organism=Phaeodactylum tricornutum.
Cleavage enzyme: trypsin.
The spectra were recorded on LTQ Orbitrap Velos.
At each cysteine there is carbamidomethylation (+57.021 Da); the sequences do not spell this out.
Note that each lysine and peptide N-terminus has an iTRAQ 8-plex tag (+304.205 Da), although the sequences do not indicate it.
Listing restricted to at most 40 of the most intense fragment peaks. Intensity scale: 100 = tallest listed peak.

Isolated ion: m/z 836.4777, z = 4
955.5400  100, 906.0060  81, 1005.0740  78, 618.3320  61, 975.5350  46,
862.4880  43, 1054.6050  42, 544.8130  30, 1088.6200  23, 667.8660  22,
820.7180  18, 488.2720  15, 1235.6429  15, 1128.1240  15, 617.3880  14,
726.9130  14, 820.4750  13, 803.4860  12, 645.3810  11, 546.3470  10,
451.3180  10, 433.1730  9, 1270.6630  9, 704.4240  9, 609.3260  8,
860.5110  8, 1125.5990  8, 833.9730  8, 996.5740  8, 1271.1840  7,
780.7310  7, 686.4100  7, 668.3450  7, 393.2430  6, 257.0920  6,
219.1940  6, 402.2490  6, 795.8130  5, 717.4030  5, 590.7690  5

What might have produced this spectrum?
AGIASVGDLM[+15.9949]VVVSGTLYGIGKNNQVR
Confidence: very high

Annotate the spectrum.
| m/z | ion |
|---|---|
| 402.2490 | y3 |
| 433.1730 | GDLM[+15.9949] internal |
| 546.3470 | b3 |
| 617.3880 | b4 |
| 645.3810 | y9^2 |
| 686.4100 | b5-18 |
| 704.4240 | b5 |
| 726.9130 | y10^2 |
| 803.4860 | b6 |
| 820.4750 | precursor-64^4 |
| 833.9730 | y12^2 |
| 860.5110 | b7 |
| 862.4880 | y13^2 |
| 906.0060 | y14^2 |
| 955.5400 | y15^2 |
| 975.5350 | b8 |
| 1005.0740 | y16^2 |
| 1054.6050 | y17^2 |
| 1088.6200 | b9 |
| 1128.1240 | y18^2 |
| 1235.6429 | b10 |

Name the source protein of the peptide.
Pyruvate kinase (PK3, Q2TSW8), residues 481 to 507.